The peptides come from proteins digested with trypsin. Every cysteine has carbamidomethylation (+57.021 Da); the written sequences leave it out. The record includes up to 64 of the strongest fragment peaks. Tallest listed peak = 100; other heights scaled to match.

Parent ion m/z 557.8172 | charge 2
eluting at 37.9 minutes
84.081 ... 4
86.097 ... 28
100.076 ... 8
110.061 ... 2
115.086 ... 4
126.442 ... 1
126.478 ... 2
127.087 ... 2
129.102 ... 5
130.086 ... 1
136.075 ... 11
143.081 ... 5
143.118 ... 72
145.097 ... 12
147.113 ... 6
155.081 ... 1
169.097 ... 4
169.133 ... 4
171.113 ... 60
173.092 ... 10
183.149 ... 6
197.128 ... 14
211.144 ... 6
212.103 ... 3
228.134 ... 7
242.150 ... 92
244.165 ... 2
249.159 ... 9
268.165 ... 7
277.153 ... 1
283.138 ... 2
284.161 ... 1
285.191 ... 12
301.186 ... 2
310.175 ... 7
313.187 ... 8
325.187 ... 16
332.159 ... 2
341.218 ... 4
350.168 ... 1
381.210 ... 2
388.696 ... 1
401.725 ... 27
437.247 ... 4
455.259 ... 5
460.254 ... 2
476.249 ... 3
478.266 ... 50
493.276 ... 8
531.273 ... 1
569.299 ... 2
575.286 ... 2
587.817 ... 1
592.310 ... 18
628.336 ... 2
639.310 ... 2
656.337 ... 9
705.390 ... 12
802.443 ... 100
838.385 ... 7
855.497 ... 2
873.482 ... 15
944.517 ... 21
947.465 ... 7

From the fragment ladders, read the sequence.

The uncharged mass of the precursor at m/z 557.8172 (2+) is 1113.620 Da.

The y-ion series, read from the C-terminus, with a start of 19.018 (water plus a proton):
y1 147.113: +128.095 = K
y2 310.175: +163.062 = Y
y3 381.210: +71.035 = A
y4 478.266: +97.056 = P
y5 592.310: +114.044 = N
y6 705.390: +113.080 = L/I
y7 802.443: +97.053 = P
y8 873.482: +71.039 = A
y9 944.517: +71.035 = A
Gap between the last y ion and the whole peptide (MH+): 170.11 = a gap that fits A + V, or G + L/I (order open)

b fragments, read from the N-terminus, starting with one proton (1.007):
b2 171.113: +170.106 = a gap that fits A + V, or G + L/I (order open)
b3 242.150: +71.037 = A
b4 313.187: +71.037 = A

What the steps support is [170.106 Da]AAPLNPAYK; they leave the rest open. L is written for L/I.

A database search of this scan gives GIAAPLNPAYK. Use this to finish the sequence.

GI accounts for the 170.106 gap (calc. 170.106).
Total: 1113.618 Da calculated, 1113.620 Da from the precursor.

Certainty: very strong
Peak annotations: y1 = 147.113; y2 = 310.175; y3 = 381.210; y4 = 478.266; y5 = 592.310; y6 = 705.390; y7 = 802.443; y7^2+ = 401.725; y8 = 873.482; y8^2+ = 437.247; y9 = 944.517; b2 = 171.113; b3 = 242.150; b4 = 313.187; y1-H2O = 129.102; y1-NH3 = 130.086; y4-H2O = 460.254; y5-NH3 = 575.286; a2 = 143.118; a4 = 285.191; AA-CO internal = 115.086; AA internal = 143.081; AP internal = 169.097; PL-CO internal = 183.149; PL internal = 211.144; NP internal = 212.103; LN internal = 228.134; NPA internal = 283.138; PLN internal = 325.187; PAY internal = 332.159; PLNPA internal = 493.276; PLNPAY internal = 656.337; immonium K-NH3 = 84.081; immonium L/I = 86.097; immonium Y = 136.075